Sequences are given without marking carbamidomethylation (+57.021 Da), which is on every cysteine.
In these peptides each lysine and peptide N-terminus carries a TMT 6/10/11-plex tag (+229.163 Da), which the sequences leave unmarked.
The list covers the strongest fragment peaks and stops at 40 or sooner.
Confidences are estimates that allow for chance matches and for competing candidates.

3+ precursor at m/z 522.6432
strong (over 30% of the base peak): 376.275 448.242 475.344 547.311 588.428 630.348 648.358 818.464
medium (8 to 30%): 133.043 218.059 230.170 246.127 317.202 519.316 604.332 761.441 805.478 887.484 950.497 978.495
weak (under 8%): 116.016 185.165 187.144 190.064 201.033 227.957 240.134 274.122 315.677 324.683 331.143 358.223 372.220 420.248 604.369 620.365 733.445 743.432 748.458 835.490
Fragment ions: 376.275 is y1 +K; 475.344 is y2 +V; 588.428 is y3 +L; 748.458 is y4 +C; 805.478 is y5 +G; 317.202 is b1 +S; 448.242 is b2 +M; 547.311 is b3 +V; 648.358 is b4 +T; 761.441 is b5 +L; 818.464 is b6 +G; 978.495 is b7 +C; 630.348 is b4-18; 743.432 is b5-18; 420.248 is a2; 519.316 is a3; 620.365 is a4; 733.445 is a5; 950.497 is a7; 190.064 is GC-28 internal; 218.059 is GC internal; 246.127 is CL-28 internal; 274.122 is CL internal; 331.143 is LGC internal; 133.043 is immonium C(cam); 230.170 is intact tag
Leading candidate: SMVTLGCLVK
Estimated confidence: 99%
Chemical formula: C63[13C]8H126N14[15N]2O18S2
Calculated monoisotopic mass: 1564.9087 Da
Mass error: -0.6 ppm
Matched intensity: 89%
Cleavages seen: 9 of 9
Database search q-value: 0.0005
Precursor neutral mass: 1564.908 Da
Specificity: one end was not made by the enzyme
Residues whose order the peaks leave open: none

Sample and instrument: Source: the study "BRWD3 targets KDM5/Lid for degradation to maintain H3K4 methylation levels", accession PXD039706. The sample was sourced from Drosophila melanogaster. Sample details: material: embryos; time: 18-24 h after egg laying; extract: anti-HA immunoprecipitation; mixed conditions: BRWD3-HA IP and Oregon-R control IP, 3 replicates each. enzyme=trypsin. Acquisition details: instrument Orbitrap Fusion, fragmentation HCD.